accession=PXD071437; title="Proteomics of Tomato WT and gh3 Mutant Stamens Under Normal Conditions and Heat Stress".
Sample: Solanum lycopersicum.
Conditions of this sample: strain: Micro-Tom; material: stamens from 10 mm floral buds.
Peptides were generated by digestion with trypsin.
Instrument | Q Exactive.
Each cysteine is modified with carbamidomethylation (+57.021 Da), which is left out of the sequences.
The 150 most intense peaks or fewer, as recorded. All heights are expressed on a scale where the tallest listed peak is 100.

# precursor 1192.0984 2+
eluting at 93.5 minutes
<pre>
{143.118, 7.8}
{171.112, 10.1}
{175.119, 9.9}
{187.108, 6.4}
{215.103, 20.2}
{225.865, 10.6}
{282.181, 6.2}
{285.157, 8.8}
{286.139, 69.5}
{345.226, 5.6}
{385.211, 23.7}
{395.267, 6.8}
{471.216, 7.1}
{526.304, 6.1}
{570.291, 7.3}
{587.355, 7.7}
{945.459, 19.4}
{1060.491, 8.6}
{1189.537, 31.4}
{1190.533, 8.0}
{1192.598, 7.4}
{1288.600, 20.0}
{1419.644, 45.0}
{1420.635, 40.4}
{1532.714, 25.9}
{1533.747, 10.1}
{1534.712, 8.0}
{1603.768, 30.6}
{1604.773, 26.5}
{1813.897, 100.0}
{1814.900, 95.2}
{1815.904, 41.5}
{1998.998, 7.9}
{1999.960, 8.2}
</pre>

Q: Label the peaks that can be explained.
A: [(1813.897, "y16"), (1814.900, "y16 13C"), (286.139, "b3"), (1419.644, "y12"), (1815.904, "y16 13C2"), (1189.537, "y10"), (1603.768, "y14"), (1604.773, "y14 13C"), (1532.714, "y13"), (385.211, "b4"), (215.103, "b2"), (1288.600, "y11"), (945.459, "y8"), (171.112, "int(VA)"), (175.119, "y1"), (285.157, "int(VGQ)"), (1060.491, "y9"), (1190.533, "y10 13C"), (1998.998, "y18"), (143.118, "int(VA-CO)"), (587.355, "y5"), (570.291, "b6"), (395.267, "int(PIAI)"), (187.108, "a2"), (282.181, "int(PIA)"), (526.304, "int(PIAIM)"), (345.226, "y3")]

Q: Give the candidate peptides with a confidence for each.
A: DVAVGQPIAIMVEDENDIEAVR
P(correct): 0.99
Runners-up: none

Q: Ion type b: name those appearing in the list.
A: b2, b3, b4 and b6.

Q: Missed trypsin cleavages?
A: It has none.

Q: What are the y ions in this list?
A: y1, y3, y5, y8, y9, y10, y11, y12, y13, y14, y16 and y18.